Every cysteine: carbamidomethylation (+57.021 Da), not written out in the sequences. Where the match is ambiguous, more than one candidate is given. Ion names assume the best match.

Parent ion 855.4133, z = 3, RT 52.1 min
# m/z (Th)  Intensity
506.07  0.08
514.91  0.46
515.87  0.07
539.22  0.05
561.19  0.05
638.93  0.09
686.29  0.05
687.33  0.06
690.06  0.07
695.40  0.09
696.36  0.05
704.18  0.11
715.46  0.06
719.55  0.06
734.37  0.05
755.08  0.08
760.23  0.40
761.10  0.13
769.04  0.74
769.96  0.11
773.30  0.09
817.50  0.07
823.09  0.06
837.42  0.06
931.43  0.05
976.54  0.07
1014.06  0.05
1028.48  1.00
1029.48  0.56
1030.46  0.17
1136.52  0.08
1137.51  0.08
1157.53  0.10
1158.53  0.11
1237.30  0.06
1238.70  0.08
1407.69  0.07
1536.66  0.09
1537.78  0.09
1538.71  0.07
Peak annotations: [(514.91, "y9^2"), (539.22, "y4"), (561.19, "b5"), (638.93, "b12-18^2"), (686.29, "y5"), (695.40, "b13-18^2"), (704.18, "b13^2"), (760.23, "b14-18^2 or b14-17^2"), (769.04, "b14^2"), (773.30, "y6"), (931.43, "y8"), (1028.48, "y9"), (1029.48, "y9 isotope"), (1136.52, "b10"), (1157.53, "y10"), (1407.69, "b13"), (1536.66, "b14"), (1537.78, "b14 isotope")]
Hits: {"NTDTEKQGYVTGLEPGTSFSYNR": "90%"}
Modifications: none | Elemental formula: C110H166N30O41 | Monoisotopic mass: 2563.1827 Da | Precursor error: +13.8 ppm | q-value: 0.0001 | Precursor neutral mass: 2563.218 Da | Order not fixed by the main ion series: N1-E5, K6-V10, T11-L13, G16-T17, S20-R23

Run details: Cells washed in phosphate buffer, sonicated, proteins precipitated with 2D Clean-Up kit, resuspended in urea buffer; label-free LC-MS/MS on Orbitrap Fusion. Protease: trypsin. How were the spectra acquired? On Orbitrap Fusion, using CID. Fragment m/z values are accurate only to about 0.5.